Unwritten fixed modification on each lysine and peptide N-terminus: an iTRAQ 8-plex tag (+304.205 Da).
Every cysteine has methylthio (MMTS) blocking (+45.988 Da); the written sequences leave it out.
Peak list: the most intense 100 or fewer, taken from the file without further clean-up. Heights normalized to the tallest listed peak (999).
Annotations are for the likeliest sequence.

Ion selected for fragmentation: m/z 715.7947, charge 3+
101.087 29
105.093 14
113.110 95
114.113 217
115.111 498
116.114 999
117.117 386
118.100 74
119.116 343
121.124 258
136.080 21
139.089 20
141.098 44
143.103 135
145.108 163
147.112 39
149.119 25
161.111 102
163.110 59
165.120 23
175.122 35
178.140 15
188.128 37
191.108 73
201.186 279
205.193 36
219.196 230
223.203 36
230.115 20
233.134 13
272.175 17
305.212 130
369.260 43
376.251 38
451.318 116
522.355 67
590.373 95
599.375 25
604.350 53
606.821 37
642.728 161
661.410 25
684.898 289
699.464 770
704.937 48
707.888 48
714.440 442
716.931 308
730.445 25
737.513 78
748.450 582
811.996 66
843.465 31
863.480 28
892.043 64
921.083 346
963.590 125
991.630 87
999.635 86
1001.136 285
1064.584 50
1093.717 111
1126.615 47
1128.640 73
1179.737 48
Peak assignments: 116.114 [tag reporter]; 699.464 [b4++]; 748.450 [y4+]; 115.111 [tag reporter]; 117.117 [tag reporter]; 119.116 [tag reporter]; 114.113 [tag reporter]; 305.212 [cleaved tag]; 451.318 [y1+]; 113.110 [tag reporter]; 737.513 [b1+]; 522.355 [y2+]; 704.937 [y7++]; 369.260 [b1++]; 863.480 [y5+]; 730.445 [y4-H2O+]
Interpretation: KIKDPEAK
Confidence: 0.95
Modifications: only the fixed ones; Molecular formula: C69[13C]28H169N23[15N]4O25; Precursor error: +0.9 ppm; Bonds covered: 5 of 7; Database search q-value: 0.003; Observed mass: 2144.362 Da; Order not fixed by the main ion series: I2-K3, P5-E6

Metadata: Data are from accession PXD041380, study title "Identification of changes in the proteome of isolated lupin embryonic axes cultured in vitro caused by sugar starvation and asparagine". The study's record names Lupinus albus and Lupinus mutabilis. Sample details: material: embryonic axes; time: 96 h in vitro culture; medium: Heller medium. Digestion enzyme: trypsin. Source instrument: Q Exactive.